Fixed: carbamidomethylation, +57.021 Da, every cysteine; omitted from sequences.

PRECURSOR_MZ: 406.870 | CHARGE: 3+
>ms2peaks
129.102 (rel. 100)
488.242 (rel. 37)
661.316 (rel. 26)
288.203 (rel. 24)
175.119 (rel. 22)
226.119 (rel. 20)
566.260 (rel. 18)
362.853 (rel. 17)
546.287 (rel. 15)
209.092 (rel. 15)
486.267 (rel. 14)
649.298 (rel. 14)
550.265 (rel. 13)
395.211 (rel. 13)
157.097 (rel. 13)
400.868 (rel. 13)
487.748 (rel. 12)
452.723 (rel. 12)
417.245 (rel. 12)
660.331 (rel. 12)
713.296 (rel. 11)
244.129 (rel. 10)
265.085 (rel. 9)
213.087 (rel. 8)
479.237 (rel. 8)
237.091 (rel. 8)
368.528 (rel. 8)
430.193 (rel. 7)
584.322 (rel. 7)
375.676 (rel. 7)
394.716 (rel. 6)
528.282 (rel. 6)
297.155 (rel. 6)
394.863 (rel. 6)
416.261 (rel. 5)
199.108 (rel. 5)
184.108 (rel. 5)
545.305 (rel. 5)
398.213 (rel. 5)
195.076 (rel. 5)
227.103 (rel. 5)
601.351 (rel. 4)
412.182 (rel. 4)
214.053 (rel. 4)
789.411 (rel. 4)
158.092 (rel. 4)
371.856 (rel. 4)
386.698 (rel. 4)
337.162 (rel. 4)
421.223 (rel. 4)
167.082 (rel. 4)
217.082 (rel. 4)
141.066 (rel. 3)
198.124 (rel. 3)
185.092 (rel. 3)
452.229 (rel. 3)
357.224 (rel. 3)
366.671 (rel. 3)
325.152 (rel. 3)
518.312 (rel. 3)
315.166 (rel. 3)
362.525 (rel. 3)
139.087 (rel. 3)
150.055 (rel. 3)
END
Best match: DKADKDEQ(deam)IR, secure
Molecular formula: C49H83N15O21
Explained intensity: 41%
Backbone bonds with an ion: 9 of 9
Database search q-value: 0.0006
Organism: Homo sapiens
Measured neutral mass: 1217.588 Da
Order not shown by the fragments: none
Fragment annotation:
175.119 y1+
288.203 y2+
417.245 y3+
546.287 y4+
661.316 y5+
789.411 y6+
395.211 y6++
452.723 y7++
488.242 y8++
368.528 y9+++
244.129 b2+
315.166 b3+
430.193 b4+
337.162 b6++
158.092 y1-NH3+
528.282 y4-H2O+
386.698 y6-NH3++
479.237 y8-H2O++
226.119 b2-H2O+
227.103 b2-NH3+
297.155 b3-H2O+
412.182 b4-H2O+
400.868 parent-H2O+++

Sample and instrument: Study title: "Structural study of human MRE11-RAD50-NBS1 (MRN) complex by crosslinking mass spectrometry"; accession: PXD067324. Sample origin: Homo sapiens. Conditions of this sample: material: purified recombinant MRN complex with ATM and DNA; strain: Expi293F (expression host); treatment: BS3 crosslinking with 80 bp dsDNA, ATP and ATM; extract: in-gel trypsin digest. Proteolysis: trypsin. The peptides were measured on Orbitrap Exploris 480. The software merged each recognised isotope cluster into one peak at charge 1.